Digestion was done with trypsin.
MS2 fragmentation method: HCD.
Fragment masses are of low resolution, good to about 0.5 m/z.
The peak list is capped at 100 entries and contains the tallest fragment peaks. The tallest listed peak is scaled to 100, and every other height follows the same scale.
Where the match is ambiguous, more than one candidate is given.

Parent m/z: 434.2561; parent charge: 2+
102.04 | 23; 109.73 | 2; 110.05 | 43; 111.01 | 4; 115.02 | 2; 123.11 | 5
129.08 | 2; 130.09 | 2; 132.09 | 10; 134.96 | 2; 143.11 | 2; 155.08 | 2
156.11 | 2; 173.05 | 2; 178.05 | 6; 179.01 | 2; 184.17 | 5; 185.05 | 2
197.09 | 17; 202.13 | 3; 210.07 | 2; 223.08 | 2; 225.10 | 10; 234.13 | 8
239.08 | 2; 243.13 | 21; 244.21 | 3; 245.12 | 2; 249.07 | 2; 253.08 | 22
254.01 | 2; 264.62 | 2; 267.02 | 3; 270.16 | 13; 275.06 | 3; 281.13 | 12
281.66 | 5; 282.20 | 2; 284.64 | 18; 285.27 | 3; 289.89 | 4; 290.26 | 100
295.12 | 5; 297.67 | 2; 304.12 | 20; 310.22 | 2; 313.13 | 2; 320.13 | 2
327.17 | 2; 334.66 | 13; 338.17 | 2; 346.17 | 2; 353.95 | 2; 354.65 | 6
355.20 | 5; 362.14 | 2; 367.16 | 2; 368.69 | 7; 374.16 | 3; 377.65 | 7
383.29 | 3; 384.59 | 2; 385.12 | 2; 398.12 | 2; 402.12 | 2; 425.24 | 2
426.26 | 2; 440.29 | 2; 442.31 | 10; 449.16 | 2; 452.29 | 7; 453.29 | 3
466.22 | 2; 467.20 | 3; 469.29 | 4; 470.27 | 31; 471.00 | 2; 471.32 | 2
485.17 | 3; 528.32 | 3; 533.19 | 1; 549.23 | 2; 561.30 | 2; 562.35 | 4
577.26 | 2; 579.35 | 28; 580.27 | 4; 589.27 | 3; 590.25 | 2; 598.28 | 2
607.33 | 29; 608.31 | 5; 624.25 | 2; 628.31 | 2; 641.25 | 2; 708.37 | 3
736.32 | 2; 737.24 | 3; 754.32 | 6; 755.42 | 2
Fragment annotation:
110.05	imm(H)
132.09	y1
243.13	y2-H2O or y4²⁺
253.08	b2-NH3
270.16	b2
304.12	b5²⁺
355.20	a3
383.29	b3
398.12	y3
442.31	a4
452.29	b4-H2O
467.20	y4-H2O
470.27	b4
485.17	y4
579.35	a5
589.27	b5-H2O
607.33	b5
608.31	b5 isotope
754.32	y6
755.42	y6 isotope
Peptide call: IRISHEL, 98%
Formula: C38H66N12O11 | Calculated mass: 866.4974 Da | Precursor error: +0.3 ppm | Matched intensity: 40% | Cleavages seen: 6 of 6 | Cleavage: one end was not made by the enzyme